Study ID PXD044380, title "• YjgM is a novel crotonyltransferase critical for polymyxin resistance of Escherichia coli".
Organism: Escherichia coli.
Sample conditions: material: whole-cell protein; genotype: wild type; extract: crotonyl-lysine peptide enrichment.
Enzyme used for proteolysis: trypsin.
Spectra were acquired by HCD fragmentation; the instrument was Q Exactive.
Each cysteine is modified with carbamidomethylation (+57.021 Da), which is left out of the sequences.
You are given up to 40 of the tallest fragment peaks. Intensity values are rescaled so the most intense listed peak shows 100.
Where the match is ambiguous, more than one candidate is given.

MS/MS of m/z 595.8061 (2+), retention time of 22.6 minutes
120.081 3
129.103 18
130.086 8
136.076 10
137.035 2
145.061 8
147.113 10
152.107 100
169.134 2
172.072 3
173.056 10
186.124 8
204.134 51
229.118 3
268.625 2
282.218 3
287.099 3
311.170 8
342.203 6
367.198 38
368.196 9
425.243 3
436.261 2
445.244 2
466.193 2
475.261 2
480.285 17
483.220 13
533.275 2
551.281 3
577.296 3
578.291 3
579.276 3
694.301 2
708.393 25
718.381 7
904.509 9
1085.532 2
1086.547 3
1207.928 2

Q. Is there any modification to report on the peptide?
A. Yes; crotonylation on K4.

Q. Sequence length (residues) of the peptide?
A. It has 10 residues.

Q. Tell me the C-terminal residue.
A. It is lysine (K).

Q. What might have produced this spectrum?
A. {"DGNK[Crotonyl]LDLYGK": "almost certain"}

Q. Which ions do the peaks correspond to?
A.
129.103  y1-H2O
130.086  y1-NH3
136.076  imm Y
145.061  a2
147.113  y1
172.072  internal-GN
173.056  b2
186.124  y2-H2O
204.134  y2
229.118  internal-LD
287.099  b3
311.170  internal-NK[Crotonyl]
342.203  internal-LDL
367.198  y3
368.196  internal-GNK[Crotonyl]
425.243  internal-K[Crotonyl]LD
466.193  b4-NH3
480.285  y4
483.220  b4
577.296  y5-H2O
578.291  b5-H2O
579.276  b5-NH3
694.301  b6-NH3
708.393  y6
904.509  y7